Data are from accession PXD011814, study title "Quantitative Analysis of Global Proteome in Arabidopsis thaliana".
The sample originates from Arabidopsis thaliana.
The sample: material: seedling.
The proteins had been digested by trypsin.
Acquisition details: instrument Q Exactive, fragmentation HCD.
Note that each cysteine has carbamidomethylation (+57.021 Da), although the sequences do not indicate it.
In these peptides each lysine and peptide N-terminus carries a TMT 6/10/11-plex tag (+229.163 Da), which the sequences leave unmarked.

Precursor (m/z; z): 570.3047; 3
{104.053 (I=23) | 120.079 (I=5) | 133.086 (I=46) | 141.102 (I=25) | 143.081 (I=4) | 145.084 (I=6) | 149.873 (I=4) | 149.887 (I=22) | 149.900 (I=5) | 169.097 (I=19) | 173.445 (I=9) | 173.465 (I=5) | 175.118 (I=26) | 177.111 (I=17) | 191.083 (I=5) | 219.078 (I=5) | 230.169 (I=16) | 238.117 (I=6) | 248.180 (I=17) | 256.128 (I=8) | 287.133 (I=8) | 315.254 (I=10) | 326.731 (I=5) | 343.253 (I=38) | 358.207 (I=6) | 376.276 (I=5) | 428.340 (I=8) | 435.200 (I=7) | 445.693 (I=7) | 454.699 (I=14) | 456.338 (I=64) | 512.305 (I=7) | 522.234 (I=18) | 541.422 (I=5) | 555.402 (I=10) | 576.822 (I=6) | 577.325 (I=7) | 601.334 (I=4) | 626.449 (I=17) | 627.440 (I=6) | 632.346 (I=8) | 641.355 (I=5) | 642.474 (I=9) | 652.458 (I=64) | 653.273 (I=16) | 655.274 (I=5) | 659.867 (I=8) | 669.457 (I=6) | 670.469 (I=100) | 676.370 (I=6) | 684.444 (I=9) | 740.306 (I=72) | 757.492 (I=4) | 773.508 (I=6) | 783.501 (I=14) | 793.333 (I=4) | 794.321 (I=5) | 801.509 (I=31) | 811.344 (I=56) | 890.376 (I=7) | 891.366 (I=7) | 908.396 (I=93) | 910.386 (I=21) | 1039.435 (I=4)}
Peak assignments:
- 175.12: y1
- 435.20: y3
- 522.23: y4
- 653.27: y5
- 740.31: y6
- 811.34: y7
- 908.40: y8
- 454.70: y8++
- 1039.44: y9
- 343.25: b1
- 456.34: b2
- 670.47: b4
- 801.51: b5
- 287.13: y2-NH3
- 793.33: y7-H2O
- 794.32: y7-NH3
- 890.38: y8-H2O
- 891.37: y8-NH3
- 445.69: y8-H2O++
- 652.46: b4-H2O
- 783.50: b5-H2O
- 428.34: a2
- 541.42: a3
- 642.47: a4
- 141.10: int PA-CO
- 169.10: int PA
- 191.08: int SM-CO
- 219.08: int SM
- 238.12: int PAS-H2O
- 256.13: int PAS
- 104.05: Imm-M
- 230.17: tag ion
Possible peptides: {"LILTMPASMSMER": "99%"}
PTMs: only the fixed ones
Formula: C70[13C]4H130N17[15N]O21S3
Calculated mass: 1707.8925 Da
Precursor error: -0.1 ppm
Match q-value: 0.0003
Observed mass: 1707.892 Da